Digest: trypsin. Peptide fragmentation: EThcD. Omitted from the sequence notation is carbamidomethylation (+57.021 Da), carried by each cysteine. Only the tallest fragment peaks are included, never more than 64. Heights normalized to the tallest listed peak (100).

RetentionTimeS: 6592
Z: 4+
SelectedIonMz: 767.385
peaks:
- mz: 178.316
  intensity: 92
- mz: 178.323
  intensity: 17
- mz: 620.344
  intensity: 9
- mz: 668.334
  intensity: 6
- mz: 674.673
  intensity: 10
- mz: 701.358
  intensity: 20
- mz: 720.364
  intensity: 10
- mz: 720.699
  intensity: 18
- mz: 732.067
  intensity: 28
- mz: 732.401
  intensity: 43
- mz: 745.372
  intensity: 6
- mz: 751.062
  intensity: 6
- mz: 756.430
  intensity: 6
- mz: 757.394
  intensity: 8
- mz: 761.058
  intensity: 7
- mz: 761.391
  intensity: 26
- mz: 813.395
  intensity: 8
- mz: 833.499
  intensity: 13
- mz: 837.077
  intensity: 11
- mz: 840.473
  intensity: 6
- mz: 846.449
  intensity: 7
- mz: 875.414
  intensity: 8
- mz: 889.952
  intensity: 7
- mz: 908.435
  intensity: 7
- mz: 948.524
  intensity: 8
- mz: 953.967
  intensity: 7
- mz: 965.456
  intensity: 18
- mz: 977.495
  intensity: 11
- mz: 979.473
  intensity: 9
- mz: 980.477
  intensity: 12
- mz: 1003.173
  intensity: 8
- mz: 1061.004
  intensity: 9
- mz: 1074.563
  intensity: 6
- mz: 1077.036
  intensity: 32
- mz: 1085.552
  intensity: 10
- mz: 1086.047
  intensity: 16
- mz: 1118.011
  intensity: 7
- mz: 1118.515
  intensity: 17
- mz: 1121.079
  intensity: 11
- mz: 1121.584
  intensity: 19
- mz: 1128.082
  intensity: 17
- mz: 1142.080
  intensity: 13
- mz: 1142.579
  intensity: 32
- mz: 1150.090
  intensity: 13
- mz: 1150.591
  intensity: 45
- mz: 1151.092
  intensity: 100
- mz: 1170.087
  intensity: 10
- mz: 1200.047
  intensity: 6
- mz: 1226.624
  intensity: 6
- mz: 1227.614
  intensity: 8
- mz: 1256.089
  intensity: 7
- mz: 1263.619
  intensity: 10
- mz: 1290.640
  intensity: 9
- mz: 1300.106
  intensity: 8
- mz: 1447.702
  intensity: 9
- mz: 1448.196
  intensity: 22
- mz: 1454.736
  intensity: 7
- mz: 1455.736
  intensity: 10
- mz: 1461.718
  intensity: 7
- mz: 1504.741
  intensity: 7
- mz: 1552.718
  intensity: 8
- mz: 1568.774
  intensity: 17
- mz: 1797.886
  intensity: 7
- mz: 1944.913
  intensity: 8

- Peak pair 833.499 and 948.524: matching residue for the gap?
  A residue mass of 115.027, that of aspartate (D), matches the observed gap of 115.025.

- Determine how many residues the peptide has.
  The peptide has 26 residues.

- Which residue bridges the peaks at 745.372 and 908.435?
  The gap equals 163.063 and corresponds to tyrosine (Y), which has a residue mass of 163.063.

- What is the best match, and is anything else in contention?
  RKPASIYDYKFEDFEIVGYDADPSIK
ID confidence: firm

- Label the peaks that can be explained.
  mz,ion
620.344,c10(2+)
668.334,b16(3+)
701.358,b17(3+)
720.364,b18(3+)
720.699,b18(3+) isotope
745.372,y7
833.499,c7
908.435,y8
948.524,c8
953.967,c15(2+)
965.456,y9
1118.011,z19(2+)
1118.515,z19(2+) isotope
1170.087,c19(2+)
1256.089,z21(2+)
1290.640,z12
1447.702,z25(2+)
1448.196,z25(2+) isotope
1552.718,z14